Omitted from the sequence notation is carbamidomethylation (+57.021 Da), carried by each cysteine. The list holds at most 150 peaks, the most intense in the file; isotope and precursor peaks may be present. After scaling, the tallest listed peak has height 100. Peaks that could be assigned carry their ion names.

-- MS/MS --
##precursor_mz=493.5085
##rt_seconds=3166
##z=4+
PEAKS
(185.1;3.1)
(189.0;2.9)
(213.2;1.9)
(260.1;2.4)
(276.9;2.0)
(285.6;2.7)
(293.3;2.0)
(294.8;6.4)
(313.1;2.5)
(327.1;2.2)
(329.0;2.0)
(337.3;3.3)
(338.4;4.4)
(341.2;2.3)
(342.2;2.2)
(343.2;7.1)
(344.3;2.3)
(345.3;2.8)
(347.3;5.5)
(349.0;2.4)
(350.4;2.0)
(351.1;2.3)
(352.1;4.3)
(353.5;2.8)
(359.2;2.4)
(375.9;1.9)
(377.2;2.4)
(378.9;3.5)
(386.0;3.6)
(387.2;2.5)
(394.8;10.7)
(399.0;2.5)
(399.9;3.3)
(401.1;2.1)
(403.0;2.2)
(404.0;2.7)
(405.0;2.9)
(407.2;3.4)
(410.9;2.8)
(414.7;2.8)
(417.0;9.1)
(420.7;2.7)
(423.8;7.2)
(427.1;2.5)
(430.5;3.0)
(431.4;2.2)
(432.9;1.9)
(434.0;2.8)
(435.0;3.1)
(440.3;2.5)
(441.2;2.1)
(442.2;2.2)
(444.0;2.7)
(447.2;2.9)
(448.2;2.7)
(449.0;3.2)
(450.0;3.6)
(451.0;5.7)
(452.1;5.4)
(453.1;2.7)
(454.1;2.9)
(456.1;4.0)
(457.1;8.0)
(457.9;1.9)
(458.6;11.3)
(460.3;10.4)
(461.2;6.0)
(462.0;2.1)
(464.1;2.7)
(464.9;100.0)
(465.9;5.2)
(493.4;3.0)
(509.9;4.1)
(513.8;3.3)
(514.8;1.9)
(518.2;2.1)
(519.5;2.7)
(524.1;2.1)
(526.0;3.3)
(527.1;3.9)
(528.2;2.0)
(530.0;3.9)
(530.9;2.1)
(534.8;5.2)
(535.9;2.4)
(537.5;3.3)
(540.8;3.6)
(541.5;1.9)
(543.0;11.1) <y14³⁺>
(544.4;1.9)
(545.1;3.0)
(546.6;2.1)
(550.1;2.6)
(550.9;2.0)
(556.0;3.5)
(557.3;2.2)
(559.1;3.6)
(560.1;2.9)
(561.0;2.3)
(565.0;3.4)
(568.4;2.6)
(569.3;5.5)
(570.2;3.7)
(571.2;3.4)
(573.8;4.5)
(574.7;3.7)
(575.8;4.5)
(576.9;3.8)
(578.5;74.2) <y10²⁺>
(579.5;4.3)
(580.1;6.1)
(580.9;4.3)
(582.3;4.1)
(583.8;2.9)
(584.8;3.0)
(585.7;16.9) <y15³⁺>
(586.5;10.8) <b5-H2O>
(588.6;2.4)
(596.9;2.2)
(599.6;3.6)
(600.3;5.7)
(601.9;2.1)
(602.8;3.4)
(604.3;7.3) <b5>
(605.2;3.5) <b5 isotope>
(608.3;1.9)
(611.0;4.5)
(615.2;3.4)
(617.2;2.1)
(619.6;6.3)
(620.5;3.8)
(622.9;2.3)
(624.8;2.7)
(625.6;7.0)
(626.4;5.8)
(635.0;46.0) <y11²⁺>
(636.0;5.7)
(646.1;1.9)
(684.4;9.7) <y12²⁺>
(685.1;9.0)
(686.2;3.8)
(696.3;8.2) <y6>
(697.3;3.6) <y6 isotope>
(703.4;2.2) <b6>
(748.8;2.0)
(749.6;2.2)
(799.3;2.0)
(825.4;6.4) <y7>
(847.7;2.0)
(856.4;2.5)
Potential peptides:
1. DTKMKVISDKEGYESLK: 0.99
Formula: C85H143N21O30S | Monoisotopic mass: 1970.0030 Da | Error: +0.9 ppm | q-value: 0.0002 | Organism: Schizosaccharomyces pombe

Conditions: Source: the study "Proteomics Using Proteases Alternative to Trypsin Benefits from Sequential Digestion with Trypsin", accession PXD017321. Organism(s): Schizosaccharomyces pombe OY26. The sample: strain: oy26; material: whole cell lysate; extract: in-gel digest with AspN. Cleaved with Asp-N. Note that the data were acquired on LTQ Orbitrap Elite with CID fragmentation. Fragment m/z values are accurate only to about 0.5.